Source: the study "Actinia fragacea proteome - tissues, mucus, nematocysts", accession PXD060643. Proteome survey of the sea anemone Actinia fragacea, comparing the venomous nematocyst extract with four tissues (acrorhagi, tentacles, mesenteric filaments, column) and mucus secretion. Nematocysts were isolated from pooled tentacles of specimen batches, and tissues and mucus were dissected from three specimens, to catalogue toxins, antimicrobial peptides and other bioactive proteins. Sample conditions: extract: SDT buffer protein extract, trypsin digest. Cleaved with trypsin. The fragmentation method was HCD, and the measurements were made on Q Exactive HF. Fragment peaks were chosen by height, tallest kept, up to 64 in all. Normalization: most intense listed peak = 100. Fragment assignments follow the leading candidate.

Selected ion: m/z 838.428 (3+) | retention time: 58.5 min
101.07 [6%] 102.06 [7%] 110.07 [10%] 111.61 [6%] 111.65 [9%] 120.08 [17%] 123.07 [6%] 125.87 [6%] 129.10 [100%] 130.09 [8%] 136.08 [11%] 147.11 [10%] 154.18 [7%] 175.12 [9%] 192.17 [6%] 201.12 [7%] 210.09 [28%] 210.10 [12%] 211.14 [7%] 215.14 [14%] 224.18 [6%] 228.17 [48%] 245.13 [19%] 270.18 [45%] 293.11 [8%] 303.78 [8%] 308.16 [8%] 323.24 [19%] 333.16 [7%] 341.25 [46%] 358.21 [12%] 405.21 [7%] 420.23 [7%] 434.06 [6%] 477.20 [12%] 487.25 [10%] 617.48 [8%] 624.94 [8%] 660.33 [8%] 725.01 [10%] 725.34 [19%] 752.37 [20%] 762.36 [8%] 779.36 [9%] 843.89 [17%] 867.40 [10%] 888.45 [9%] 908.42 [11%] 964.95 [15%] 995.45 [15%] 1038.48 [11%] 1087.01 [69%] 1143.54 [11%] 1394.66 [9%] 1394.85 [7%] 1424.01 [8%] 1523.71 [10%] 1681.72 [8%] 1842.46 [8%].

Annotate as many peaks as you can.
147.11 -> y1 +K; 420.23 -> y3 +C[Carbamidomethyl]I; 752.37 -> y6 +ANF; 867.40 -> y7 +D; 995.45 -> y8 +Q; 1394.66 -> y12; 1523.71 -> y13 +E; 762.36 -> y13(2+); 843.89 -> y14(2+) +Y; 908.42 -> y15(2+) +E; 964.95 -> y16(2+) +I; 1038.48 -> y17(2+) +F; 1087.01 -> y18(2+) +P; 725.01 -> y18(3+); 1143.54 -> y19(2+) +L; 228.17 -> b2 +VK; 341.25 -> b3 +L; 129.10 -> y1-18; 130.09 -> y1-17; 211.14 -> b2-17; 323.24 -> b3-18; 245.13 -> internal PF; 293.11 -> internal EY; 333.16 -> internal ANF; 358.21 -> internal LPF; 487.25 -> internal PFIE; 779.36 -> internal PFIEYE; 101.07 -> immonium Q; 102.06 -> immonium E; 120.08 -> immonium F; 136.08 -> immonium Y; 725.34 -> y18(3+) iso1

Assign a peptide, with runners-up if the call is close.
VKLPFIEYEGDKVQDANFC[Carbamidomethyl]IK
Conf.: almost certain